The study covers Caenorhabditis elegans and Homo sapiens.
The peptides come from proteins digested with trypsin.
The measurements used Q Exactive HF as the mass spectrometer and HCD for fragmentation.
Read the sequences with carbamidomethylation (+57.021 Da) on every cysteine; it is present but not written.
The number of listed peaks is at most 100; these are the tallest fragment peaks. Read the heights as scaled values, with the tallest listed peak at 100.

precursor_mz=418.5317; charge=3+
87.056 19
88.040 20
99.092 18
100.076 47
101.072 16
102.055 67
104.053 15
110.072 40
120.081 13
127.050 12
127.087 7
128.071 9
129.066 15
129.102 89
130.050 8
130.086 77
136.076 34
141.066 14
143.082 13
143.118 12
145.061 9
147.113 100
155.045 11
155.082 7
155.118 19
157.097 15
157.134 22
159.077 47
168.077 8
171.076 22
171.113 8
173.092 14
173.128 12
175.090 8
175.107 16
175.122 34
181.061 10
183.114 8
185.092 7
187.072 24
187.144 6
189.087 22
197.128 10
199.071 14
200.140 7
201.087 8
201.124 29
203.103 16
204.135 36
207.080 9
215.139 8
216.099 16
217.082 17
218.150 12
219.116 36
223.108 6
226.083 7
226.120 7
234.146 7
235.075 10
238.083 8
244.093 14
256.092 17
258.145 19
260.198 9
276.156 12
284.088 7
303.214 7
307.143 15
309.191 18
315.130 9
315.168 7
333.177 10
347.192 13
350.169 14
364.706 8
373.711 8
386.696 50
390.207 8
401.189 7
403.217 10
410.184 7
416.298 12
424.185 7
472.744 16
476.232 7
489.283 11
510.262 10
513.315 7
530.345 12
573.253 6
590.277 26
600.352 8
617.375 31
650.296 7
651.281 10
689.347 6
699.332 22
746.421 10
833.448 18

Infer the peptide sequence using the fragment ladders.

The neutral mass is 1252.573 Da for the 3+ precursor at m/z 418.5317.

From a start of water plus a proton (19.018), the y ions read from the C-terminal end:
y1 147.113: +128.095 = K
y2 303.214: +156.101 = R
y3 416.298: +113.084 = L/I
y4 530.345: +114.047 = N
y5 617.375: +87.030 = S
y6 746.421: +129.046 = E
y7 833.448: +87.027 = S
From the last y ion to the whole peptide (MH+): 420.13 = an unread stretch

Putting the steps together: [gap 420.13]SESNLRK. This is not a full sequence. L is written for L/I.

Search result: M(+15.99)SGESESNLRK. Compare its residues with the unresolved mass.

420.13 Da is M(+15.99)SGE, whose residues add up to 420.131.
Total: 1252.572 Da calculated, 1252.573 Da from the precursor.

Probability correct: 99%
Labelled peaks: 87.056 is immonium N | 102.055 is immonium E | 104.053 is immonium M | 129.102 is y1-H2O | 130.086 is y1-NH3 | 147.113 is y1 | 171.076 is b2-CH4SO | 200.140 is y3-NH3++ | 207.080 is a2 | 235.075 is b2 | 303.214 is y2 | 309.191 is y5++ | 315.168 is internal-SNL | 364.706 is y6-H2O++ | 373.711 is y6++ | 416.298 is y3 | 472.744 is y8-H2O++ | 510.262 is y9++ | 513.315 is y4-NH3 | 530.345 is y4 | 600.352 is y5-NH3 | 617.375 is y5 | 746.421 is y6 | 833.448 is y7